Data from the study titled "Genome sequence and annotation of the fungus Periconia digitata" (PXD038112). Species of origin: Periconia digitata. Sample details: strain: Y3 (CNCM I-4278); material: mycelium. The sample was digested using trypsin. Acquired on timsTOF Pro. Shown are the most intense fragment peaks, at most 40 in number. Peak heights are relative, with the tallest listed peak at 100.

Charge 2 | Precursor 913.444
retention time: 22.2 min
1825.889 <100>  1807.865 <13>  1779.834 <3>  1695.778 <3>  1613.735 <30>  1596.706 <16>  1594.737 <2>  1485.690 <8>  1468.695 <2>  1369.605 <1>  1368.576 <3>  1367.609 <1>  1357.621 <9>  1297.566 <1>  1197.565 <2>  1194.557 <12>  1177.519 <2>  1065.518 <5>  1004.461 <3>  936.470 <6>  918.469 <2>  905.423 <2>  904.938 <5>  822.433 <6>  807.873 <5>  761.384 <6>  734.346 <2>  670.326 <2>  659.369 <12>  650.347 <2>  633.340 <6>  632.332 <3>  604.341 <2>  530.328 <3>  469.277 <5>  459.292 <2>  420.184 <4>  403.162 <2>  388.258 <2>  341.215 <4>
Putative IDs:
- IVQQYEENYEAAQLK (high, 99%)
Formula: C81H124N20O28
Calculated mass: 1824.8894 Da
Cleavages seen: 11 of 14
Species: Periconia digitata
Measured neutral mass: 1824.873 Da
Stretches of unproven order: I1-V2, Q13-K15
Peak identities:
1825.889 <100>(parent)  1807.865 <13>(n/a)  1779.834 <3>(n/a)  1695.778 <3>(y14-NH3)  1613.735 <30>(y13)  1596.706 <16>(y13-NH3)  1594.737 <2>(n/a)  1485.690 <8>(y12)  1468.695 <2>(n/a)  1369.605 <1>(n/a)  1368.576 <3>(n/a)  1367.609 <1>(b11)  1357.621 <9>(y11)  1297.566 <1>(n/a)  1197.565 <2>(n/a)  1194.557 <12>(y10)  1177.519 <2>(y10-NH3)  1065.518 <5>(y9)  1004.461 <3>(b8)  936.470 <6>(y8)  918.469 <2>(y8-H2O)  905.423 <2>(n/a)  904.938 <5>(parent-NH3²⁺)  822.433 <6>(y7)  807.873 <5>(n/a)  761.384 <6>(b6)  734.346 <2>(y12-H2O²⁺)  670.326 <2>(n/a)  659.369 <12>(y6)  650.347 <2>(n/a)  633.340 <6>(n/a)  632.332 <3>(b5)  604.341 <2>(a5)  530.328 <3>(y5)  469.277 <5>(b4)  459.292 <2>(y4)  420.184 <4>(int. QQY)  403.162 <2>(n/a)  388.258 <2>(y3)  341.215 <4>(b3)